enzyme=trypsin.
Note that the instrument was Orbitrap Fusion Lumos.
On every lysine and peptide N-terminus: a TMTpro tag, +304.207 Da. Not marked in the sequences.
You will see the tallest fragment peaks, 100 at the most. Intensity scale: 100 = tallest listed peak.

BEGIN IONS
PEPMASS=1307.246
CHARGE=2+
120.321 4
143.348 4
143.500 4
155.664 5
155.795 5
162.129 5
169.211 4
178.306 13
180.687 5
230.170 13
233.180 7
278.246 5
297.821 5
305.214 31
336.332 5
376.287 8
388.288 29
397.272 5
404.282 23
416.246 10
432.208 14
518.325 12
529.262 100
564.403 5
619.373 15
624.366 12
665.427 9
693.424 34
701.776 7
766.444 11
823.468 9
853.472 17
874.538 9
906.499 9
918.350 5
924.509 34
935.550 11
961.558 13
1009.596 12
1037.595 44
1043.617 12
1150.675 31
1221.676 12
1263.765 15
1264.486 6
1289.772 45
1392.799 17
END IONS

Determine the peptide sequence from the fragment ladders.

Since the precursor at m/z 1307.246 has charge 2+, its neutral mass is 2612.477 Da.

y series read C-terminus first; origin at water plus a proton (19.018):
y ion 432.208: +413.190 = an unresolved gap
y ion 529.262: +97.054 = P
y ion 961.558: +432.296 = K(+304.21)
y ion 1221.676: +260.118 = a gap (could be L/I + M(+15.99), or P + Y, in either order)
Last y -> MH+ (whole peptide): 1391.81 = an unresolved gap

b ions, from the N-terminus, starting at a proton (1.007):
b1 404.282: +403.275 = V with the terminal +304.21
b2 518.325: +114.043 = N
b3 619.373: +101.048 = T
b4 766.444: +147.071 = F
b5 853.472: +87.028 = S
b6 924.509: +71.037 = A
b7 1037.595: +113.086 = L/I
b8 1150.675: +113.080 = L/I
b9 1263.765: +113.090 = L/I
b10 1392.799: +129.034 = E

What the steps support is VNTFSALLLE[260.118]KP[413.190]; they leave the rest open. Each L may be isoleucine.

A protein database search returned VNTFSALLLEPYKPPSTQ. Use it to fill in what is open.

PY accounts for the 260.118 gap (calc. 260.116).
PSTQ accounts for the 413.190 gap (calc. 413.191).
Peptide mass: 2612.471 Da (calculated).

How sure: 0.99
Peak identities:
305.214: whole tag
376.287: a1
404.282: b1
432.208: y4
518.325: b2
529.262: y5
619.373: b3
693.424: PYK internal
766.444: b4
853.472: b5
906.499: b6-H2O
924.509: b6
961.558: y6
1009.596: a7
1037.595: b7
1150.675: b8
1221.676: y8
1263.765: b9
1392.799: b10